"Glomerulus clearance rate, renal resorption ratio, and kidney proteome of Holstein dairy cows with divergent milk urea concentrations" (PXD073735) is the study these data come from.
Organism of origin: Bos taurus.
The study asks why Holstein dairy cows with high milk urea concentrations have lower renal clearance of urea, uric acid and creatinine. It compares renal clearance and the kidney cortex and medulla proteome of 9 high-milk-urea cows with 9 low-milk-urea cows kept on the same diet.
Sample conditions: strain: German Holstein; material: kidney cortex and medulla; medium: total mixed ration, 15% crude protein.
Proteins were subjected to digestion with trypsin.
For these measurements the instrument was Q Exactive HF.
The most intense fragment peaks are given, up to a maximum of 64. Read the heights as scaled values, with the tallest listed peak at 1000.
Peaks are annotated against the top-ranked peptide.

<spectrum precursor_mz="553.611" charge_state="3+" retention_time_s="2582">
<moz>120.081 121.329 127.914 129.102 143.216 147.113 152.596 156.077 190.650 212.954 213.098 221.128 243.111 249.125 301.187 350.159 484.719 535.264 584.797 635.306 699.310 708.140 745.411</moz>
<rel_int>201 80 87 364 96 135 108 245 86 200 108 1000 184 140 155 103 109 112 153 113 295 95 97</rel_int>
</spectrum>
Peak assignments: y1 at 156.077 | y2 at 213.098 | y6 at 699.310 | y6(2+) at 350.159 | y9(2+) at 535.264 | y10(2+) at 584.797 | b2 at 249.125 | a2 at 221.128 | imm F at 120.081
Putative IDs:
1) TFNQVEIKPEM(ox)IGH (confidence 85%)
Theoretical neutral mass: 1657.8134 Da | Backbone bonds with an ion: 6 of 13 | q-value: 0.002 | Precursor neutral mass: 1657.811 Da | Cleavage: one end was not made by the enzyme